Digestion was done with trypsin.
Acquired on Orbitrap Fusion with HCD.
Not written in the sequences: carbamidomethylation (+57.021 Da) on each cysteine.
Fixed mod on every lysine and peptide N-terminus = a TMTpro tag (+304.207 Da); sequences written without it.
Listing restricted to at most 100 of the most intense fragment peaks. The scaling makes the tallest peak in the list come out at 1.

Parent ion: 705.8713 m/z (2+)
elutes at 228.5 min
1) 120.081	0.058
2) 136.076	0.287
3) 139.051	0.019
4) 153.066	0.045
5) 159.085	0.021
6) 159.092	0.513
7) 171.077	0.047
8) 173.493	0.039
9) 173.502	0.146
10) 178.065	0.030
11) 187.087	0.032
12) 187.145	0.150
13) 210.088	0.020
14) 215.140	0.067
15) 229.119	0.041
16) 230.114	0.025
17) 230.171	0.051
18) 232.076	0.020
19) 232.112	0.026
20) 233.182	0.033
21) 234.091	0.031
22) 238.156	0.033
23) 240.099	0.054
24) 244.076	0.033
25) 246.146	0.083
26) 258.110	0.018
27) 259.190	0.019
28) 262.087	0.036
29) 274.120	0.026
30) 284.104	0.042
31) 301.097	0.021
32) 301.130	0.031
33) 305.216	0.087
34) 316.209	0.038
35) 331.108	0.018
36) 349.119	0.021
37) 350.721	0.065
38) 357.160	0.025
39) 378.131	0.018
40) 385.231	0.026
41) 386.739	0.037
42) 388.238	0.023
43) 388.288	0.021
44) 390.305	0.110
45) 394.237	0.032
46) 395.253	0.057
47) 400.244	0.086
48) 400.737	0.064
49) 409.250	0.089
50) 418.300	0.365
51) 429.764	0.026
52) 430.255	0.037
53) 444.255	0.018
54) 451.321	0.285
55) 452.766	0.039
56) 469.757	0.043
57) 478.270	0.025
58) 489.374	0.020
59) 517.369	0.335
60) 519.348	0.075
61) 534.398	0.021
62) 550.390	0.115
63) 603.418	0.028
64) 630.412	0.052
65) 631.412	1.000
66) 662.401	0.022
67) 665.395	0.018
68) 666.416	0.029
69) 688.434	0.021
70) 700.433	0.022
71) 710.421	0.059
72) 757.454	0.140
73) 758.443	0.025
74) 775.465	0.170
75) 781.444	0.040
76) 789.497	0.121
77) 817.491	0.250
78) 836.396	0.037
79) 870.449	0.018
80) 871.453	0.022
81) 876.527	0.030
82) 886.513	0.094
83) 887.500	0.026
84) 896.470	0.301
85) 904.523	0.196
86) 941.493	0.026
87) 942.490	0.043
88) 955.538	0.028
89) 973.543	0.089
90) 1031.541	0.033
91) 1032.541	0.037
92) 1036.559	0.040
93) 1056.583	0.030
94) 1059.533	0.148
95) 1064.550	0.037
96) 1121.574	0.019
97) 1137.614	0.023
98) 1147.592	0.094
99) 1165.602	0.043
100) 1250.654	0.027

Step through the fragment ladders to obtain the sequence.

Precursor (2+) at m/z 705.8713: neutral mass 1409.728 Da.

b series (read from the N-terminus; start 1.007, a proton):
b1 418.300: +417.293 = L/I with the terminal +304.21
b2 517.369: +99.069 = V
b3 631.412: +114.043 = N
b4 817.491: +186.079 = W
b5 904.523: +87.032 = S
b6 1064.550: +160.027 = C(+57.02)
b7 1165.602: +101.052 = T
MH+ - H2O - last b ion: 227.12 = perhaps A + R, or L/I + N, or Q + V (order unknown)

Reading, N- to C-terminus: LVNWSCT(227.12 Da) (unresolved stretches are given as masses). L = Leu or Ile.

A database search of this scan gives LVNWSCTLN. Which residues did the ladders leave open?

227.12 = LN (calculated 227.127)
Total: 1409.730 Da calculated, 1409.728 Da from the precursor.

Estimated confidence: secure, 99%
Labelled peaks:
m/z 159.092: Imm-W
m/z 187.145: internal TL-CO
m/z 215.140: internal TL
m/z 229.119: y2-NH3
m/z 234.091: internal CT-CO
m/z 244.076: internal CT-H2O
m/z 246.146: y2
m/z 262.087: internal CT
m/z 274.120: internal WS
m/z 301.130: internal NW
m/z 305.216: cleaved tag
m/z 331.108: internal SCT-H2O
m/z 349.119: internal SCT
m/z 390.305: a1
m/z 418.300: b1
m/z 489.374: a2
m/z 517.369: b2
m/z 603.418: a3
m/z 631.412: b3
m/z 789.497: a4
m/z 817.491: b4
m/z 876.527: a5
m/z 886.513: b5-H2O
m/z 887.500: b5-NH3
m/z 904.523: b5
m/z 1036.559: a6
m/z 1064.550: b6
m/z 1137.614: a7
m/z 1147.592: b7-H2O
m/z 1165.602: b7